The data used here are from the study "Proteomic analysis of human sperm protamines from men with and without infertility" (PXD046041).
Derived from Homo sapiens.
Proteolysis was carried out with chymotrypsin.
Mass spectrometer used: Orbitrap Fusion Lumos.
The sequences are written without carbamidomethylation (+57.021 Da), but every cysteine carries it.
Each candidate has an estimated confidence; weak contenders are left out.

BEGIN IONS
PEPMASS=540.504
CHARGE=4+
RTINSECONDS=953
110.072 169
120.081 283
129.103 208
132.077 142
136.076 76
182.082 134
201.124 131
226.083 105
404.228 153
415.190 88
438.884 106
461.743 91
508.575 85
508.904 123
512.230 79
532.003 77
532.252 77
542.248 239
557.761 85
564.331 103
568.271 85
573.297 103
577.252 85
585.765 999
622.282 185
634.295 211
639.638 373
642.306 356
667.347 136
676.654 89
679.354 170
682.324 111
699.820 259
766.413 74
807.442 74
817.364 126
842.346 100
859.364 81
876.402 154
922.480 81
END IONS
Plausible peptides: no reliable match